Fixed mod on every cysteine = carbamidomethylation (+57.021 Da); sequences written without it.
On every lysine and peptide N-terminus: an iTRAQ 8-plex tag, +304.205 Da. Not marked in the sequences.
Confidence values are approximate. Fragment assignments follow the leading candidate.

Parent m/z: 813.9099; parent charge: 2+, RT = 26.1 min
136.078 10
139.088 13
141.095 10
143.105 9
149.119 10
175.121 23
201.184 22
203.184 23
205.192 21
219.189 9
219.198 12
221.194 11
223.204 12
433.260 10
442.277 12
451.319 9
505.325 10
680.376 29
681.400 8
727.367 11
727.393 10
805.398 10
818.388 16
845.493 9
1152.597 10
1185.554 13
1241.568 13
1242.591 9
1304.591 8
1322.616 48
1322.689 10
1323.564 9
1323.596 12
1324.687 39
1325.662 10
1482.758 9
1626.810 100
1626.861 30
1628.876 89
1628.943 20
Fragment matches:
mz,ion
175.121,y1
442.277,b1
680.376,y6
805.398,parent-NH3++
1185.554,y10
1626.810,parent
Sequence: HNEFDFISGTR
P(correct): 90%
Formula: C65[13C]7H107N20[15N]O22; Calculated monoisotopic mass: 1625.8105 Da; Precursor error: -3.2 ppm; Matched intensity: 25%; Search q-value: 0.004; Source protein: 3'-phosphoadenosine 5'-phosphosulfate synthase 2 (PAPSS2, A0ABI7WD07); Protein positions: 581-591; Observed mass: 1625.805 Da; Residues the ladder does not order: N2-D5, F6-T10

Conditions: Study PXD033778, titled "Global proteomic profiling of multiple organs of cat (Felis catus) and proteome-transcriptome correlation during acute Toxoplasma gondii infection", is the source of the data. The biological material was derived from Felis catus. Recorded for this sample: time: 7 days post-infection. Proteolytic enzyme: trypsin. Mass spectrometer used: TripleTOF 5600.